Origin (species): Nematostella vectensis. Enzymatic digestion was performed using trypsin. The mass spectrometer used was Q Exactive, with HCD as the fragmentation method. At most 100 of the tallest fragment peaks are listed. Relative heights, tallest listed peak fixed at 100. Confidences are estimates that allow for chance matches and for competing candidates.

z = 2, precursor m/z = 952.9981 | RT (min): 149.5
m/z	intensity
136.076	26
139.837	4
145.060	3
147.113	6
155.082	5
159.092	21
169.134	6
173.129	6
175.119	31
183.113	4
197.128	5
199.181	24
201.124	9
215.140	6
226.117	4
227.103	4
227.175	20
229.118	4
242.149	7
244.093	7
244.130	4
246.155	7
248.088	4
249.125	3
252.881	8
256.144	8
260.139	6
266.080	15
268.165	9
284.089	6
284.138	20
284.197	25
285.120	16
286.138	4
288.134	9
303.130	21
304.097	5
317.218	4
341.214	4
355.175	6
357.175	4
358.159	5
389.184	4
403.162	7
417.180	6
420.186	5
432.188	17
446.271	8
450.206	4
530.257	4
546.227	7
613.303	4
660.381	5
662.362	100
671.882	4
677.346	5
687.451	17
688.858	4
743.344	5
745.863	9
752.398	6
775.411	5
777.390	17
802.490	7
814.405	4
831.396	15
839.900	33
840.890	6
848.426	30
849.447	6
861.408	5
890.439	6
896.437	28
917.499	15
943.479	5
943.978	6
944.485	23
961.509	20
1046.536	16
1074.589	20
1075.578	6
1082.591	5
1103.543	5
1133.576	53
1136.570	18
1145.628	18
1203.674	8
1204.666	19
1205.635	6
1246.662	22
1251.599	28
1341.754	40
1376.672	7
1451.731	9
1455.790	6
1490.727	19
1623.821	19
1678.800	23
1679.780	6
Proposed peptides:
* (carb)-TGTFNPVALLADPQYVR | 85%
Molecular formula: C86H133N23O26
Matched intensity: 39%
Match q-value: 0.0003
Protein's organism: Nematostella vectensis
Measured neutral mass: 1903.982 Da
Order not shown by the fragments: G2-T3, P6-V7, P13-V16
Ions assigned: y5 662.36 | y12 1341.75 | y1 175.12 | y7 848.43 | imm. Y 136.08 | internal-VAL 284.20 | b9 944.49 | b3 303.13 | y8 961.51 | y9 1074.59 | y10 1145.63 | y6 777.39 | b4-18 432.19 | b3-18 285.12 | b8 831.40 | b14-17 1451.73 | internal-PVA 268.17 | b5-18 546.23 | y13 1455.79 | b7-17 743.34 | internal-GTFN 420.19 | internal-PQY 389.18 | b1 145.06